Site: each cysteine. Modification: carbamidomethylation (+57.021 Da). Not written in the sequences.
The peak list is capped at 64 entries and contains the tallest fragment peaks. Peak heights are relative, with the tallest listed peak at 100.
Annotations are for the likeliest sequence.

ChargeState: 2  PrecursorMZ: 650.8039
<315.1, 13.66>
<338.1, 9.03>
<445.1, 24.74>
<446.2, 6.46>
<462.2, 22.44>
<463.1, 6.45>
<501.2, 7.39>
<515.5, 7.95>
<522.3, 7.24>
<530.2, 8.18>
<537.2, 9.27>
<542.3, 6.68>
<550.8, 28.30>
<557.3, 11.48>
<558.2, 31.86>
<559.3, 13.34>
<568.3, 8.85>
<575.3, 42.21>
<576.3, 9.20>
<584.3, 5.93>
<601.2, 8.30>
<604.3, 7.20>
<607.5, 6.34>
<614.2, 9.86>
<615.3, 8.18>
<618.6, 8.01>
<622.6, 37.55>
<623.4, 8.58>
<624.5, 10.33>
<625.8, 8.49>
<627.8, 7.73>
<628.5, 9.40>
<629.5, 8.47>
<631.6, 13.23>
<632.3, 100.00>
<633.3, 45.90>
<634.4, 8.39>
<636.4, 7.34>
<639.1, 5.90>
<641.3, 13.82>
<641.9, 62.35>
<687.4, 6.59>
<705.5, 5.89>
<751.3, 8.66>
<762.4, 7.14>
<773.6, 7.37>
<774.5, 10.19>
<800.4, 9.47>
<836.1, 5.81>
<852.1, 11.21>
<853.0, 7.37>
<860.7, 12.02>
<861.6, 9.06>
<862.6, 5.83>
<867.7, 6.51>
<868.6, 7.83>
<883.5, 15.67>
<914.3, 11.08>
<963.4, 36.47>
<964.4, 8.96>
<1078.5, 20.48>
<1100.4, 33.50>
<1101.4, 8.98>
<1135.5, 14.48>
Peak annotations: 338.1 [y3 +DGF]; 501.2 [y4 +Y]; 614.2 [y5 +L]; 751.3 [y6 +H]; 914.3 [y7 +Y]; 1100.4 [y8 +W]; 550.8 [y8²⁺]; 601.2 [y9²⁺ +T]; 687.4 [b5]; 800.4 [b6 +L]; 963.4 [b7 +Y]; 1078.5 [b8 +D]; 1135.5 [b9 +G]; 568.3 [b9²⁺]; 522.3 [a4]; 641.9 [p-H2O²⁺]; 964.4 [b7 iso1]; 1101.4 [y8 iso1]
Top hit: VTWYHLYDGF (confidence 99%)
PTMs: none
Chemical formula: C65H81N13O16
Theoretical neutral mass: 1299.5924 Da
Error: +0.6 ppm
Explained intensity: 32%
Bonds covered: 9 of 9
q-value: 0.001
Order not fixed by the main ion series: none

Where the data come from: The sample: run type: standard; material: synthetic tryptic peptide pool. The fragmentation method was CID, and the measurements were made on Orbitrap Fusion ETD. Expect fragment mass errors of up to 0.5 m/z. No biological sample was used; the peptides were synthesised.